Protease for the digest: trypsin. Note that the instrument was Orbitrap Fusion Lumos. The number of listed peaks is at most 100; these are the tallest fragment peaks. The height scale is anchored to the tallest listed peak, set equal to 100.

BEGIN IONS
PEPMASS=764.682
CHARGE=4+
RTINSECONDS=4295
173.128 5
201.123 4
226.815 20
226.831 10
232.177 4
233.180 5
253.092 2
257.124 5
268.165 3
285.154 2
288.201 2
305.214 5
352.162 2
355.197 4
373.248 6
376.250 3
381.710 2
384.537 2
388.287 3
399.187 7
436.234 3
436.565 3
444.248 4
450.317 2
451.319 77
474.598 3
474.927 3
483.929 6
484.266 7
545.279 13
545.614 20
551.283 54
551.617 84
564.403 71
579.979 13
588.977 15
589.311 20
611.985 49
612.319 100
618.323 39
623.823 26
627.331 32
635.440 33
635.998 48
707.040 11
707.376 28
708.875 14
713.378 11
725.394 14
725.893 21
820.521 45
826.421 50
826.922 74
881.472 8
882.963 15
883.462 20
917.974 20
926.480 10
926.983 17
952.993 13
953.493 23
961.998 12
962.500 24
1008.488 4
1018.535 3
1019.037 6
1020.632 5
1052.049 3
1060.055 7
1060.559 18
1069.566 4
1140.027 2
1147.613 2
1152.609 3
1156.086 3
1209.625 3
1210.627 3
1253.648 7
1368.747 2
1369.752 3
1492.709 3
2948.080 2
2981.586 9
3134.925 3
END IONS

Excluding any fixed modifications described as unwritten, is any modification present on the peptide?
Yes. Present: a TMTpro tag on the N-terminus and a TMTpro tag on K23.

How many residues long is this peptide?
A total of 23 residues.

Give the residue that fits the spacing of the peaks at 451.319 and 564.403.
Gap 113.084: leucine or isoleucine (L/I), residue mass 113.084.

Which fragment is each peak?
y1 = 451.319, y2 = 564.403, y3 = 635.440, y5 = 820.521, y7 = 1020.632, b1 = 376.250, b5^2 = 444.248, b7 = 1152.609, b8 = 1253.648, b8^2 = 627.331, b10^2 = 725.394, b10^3 = 483.929, b12^2 = 826.421, b12^3 = 551.283, b13^2 = 882.963, b13^3 = 588.977, b14^2 = 926.480, b15^2 = 961.998, b16^2 = 1018.535, b8-18^2 = 618.323, b14-17^2 = 917.974, b15-18^2 = 952.993, b15-17^2 = 953.493, b17-18^2 = 1060.055, b17-17^2 = 1060.559, int IS-28 = 173.128, int IS = 201.123, int GQA = 257.124, int VGQ = 285.154, int PVSD = 399.187, tag ion = 305.214, b10^3 13C = 484.266, b12^3 13C = 551.617, b13^3 13C = 589.311, b10^2 13C = 725.893, b12^2 13C = 826.922, b13^2 13C = 883.462, b14^2 13C = 926.983, b15^2 13C = 962.500, b16^2 13C = 1019.037

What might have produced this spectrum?
[+304.2071]-APREEQHTPVSDISALTVGQALK[+304.2071]
Estimated probability: 99%

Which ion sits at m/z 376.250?
The ion observed at m/z 376.250 is b1. It represents the first residue (A), charge 1+.

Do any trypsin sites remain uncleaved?
The sequence shows 1: after R3.

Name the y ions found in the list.
y1, y2, y3, y5 and y7.

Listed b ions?
b1, b5, b7, b8, b10, b12, b13, b14, b15 and b16.